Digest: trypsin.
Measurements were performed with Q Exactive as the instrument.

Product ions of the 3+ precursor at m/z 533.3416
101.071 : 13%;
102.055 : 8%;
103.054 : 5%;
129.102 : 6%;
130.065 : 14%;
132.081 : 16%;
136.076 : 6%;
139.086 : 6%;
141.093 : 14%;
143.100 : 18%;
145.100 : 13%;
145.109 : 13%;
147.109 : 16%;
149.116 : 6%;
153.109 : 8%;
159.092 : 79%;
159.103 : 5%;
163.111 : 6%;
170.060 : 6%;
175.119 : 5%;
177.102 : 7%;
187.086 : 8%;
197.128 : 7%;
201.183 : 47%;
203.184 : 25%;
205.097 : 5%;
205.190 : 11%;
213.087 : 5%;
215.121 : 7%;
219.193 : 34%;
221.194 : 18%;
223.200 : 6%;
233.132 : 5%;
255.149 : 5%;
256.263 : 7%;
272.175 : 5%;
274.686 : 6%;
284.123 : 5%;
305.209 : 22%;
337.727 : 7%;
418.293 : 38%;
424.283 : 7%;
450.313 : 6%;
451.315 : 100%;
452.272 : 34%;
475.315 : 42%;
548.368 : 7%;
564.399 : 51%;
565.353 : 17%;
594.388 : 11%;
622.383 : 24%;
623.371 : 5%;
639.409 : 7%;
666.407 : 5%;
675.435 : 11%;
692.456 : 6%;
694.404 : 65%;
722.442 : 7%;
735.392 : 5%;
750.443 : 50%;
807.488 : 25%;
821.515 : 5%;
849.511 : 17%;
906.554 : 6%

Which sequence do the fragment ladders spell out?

The precursor at m/z 533.3416 with charge 3+ has a neutral mass of 1597.003 Da.

Beginning at water plus a proton (19.018), read the y ions from the C-terminus:
y1 451.315: +432.297 = K(+304.21)
y2 564.399: +113.084 = L/I
y3 692.456: +128.057 = Q
Remaining mass between the last y ion and MH+: 905.55 = a stretch of undetermined residues

For the b series, read from the N-terminus and start from a proton (1.007):
b ion 694.404: +693.397 = a stretch of undetermined residues
b ion 807.488: +113.084 = L/I
b ion 906.554: +99.066 = V
What remains between the final b ion and the whole peptide (MH+, less water)? 673.45 = a stretch of undetermined residues

Combined: (693.397 Da)LVQLK(+304.21). These steps give only the mass of each gap. L stands for leucine or isoleucine, which have the same mass.

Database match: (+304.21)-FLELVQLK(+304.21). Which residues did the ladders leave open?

(+304.21)-FLE accounts for the 693.397 gap (calc. 693.400).
The peptide's calculated mass is 1597.006 Da.

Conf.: 98%
Peak assignments: 101.071: immonium Q, 102.055: immonium E, 305.209: cleaved tag, 424.283: a1, 451.315: y1, 564.399: y2, 565.353: y7-NH3 2+, 666.407: a3, 675.435: y3-NH3, 692.456: y3, 694.404: b3, 807.488: b4, 906.554: b5